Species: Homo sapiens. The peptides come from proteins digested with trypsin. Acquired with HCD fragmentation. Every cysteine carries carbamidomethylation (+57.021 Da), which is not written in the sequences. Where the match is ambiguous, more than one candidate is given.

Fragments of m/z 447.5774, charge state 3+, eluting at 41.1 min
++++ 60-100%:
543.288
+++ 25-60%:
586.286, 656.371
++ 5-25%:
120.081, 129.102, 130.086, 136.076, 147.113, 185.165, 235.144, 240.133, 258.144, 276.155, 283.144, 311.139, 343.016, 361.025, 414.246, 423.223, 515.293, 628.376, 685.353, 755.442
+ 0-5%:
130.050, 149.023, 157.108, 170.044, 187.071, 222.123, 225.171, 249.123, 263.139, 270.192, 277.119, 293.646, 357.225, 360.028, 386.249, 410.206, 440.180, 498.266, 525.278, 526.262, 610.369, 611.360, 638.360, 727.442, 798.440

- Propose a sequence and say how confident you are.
  RLSGELVYFEK, probability 99%

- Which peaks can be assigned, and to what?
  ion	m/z
y1	147.113
y2	276.155
y3	423.223
y4	586.286
y4(2+)	293.646
y5	685.353
y6	798.440
b2	270.192
b3	357.225
b4	414.246
b5	543.288
b6	656.371
b7	755.442
y1-H2O	129.102
y1-NH3	130.086
y2-H2O	258.144
b5-H2O	525.278
b5-NH3	526.262
b5-H2O(2+)	263.139
b6-H2O	638.360
a4	386.249
a5	515.293
a6	628.376
a7	727.442
int. GE	187.071
int. FE-CO	249.123
int. FE	277.119
int. YF-CO	283.144
int. YF	311.139
int. VYF	410.206
int. YFE	440.180
immonium F	120.081
immonium Y	136.076

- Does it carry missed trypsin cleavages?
  1: after R1.

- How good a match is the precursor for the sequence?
  The m/z should be 447.5785 in theory, so the error is -2.4 ppm.